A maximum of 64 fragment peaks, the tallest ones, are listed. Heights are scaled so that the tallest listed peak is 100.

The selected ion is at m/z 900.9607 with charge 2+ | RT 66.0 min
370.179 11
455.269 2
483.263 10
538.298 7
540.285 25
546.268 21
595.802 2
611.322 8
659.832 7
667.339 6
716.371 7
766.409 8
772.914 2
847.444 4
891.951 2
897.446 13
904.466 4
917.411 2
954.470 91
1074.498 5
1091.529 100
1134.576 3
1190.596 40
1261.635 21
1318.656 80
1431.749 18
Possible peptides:
* C[Pyro-carbamidomethyl]ILLGAVHGMVESLYR, probability 0.75
* something else, probability 0.25
Peaks accounted for:
370.179 11 b3
455.269 2 a4
483.263 10 b4
538.298 7 y4
540.285 25 b5
546.268 21 y9++
595.802 2 y10++
611.322 8 b6
659.832 7 y12++
667.339 6 y5
716.371 7 y13++
766.409 8 y6
772.914 2 y14++
847.444 4 b8
891.951 2 precursor-H2O++
897.446 13 y7
904.466 4 b9
917.411 2 ?
954.470 91 y8
1074.498 5 y9-NH3
1091.529 100 y9
1134.576 3 b11
1190.596 40 y10
1261.635 21 y11
1318.656 80 y12
1431.749 18 y13

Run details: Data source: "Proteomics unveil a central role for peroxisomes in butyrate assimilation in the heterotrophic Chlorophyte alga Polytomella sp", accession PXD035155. organism=Polytomella sp. SAG 198.80. Recorded for this sample: strain: SAG 198.80; material: cells; medium: HBP medium with butyrate (1 gC/L); time: exponential growth phase. The peptides result from digestion with trypsin. The instrument used was Q Exactive HF.